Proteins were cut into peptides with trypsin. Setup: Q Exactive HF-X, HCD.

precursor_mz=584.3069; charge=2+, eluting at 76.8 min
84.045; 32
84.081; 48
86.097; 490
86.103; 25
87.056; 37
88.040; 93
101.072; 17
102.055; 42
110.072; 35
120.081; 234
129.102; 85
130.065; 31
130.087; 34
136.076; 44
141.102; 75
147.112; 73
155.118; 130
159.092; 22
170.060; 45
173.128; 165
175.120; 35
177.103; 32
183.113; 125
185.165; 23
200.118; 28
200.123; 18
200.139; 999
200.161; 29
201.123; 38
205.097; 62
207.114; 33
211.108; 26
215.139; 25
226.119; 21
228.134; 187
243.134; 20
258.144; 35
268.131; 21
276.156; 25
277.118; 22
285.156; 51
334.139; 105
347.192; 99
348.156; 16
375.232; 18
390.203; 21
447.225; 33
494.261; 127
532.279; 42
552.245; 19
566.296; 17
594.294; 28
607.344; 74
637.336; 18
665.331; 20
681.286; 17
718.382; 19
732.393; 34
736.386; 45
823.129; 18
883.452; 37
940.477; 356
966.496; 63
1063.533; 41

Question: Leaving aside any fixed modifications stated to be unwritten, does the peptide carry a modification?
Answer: Nope.

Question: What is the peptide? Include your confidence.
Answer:
1) NLGFEIFAEK 0.99

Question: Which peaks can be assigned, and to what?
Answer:
84.045: imm E-H2O
84.081: imm K-NH3
86.097: imm L/I
87.056: a(1)
102.055: imm E
120.081: imm F
129.102: y(1)-H2O
130.087: y(1)-NH3
147.112: y(1)
177.103: internal GF-CO
200.139: a(2)
205.097: internal GF
211.108: b(2)-NH3
215.139: internal EI-CO
228.134: b(2)
243.134: internal EI
258.144: y(2)-H2O
268.131: b(3)-NH3
276.156: y(2)
277.118: internal FE
285.156: b(3)
334.139: internal GFE
347.192: y(3)
348.156: internal FAE
390.203: internal FEI
447.225: internal LGFE
494.261: y(4)
607.344: y(5)
718.382: y(6)-H2O
736.386: y(6)
883.452: y(7)
940.477: y(8)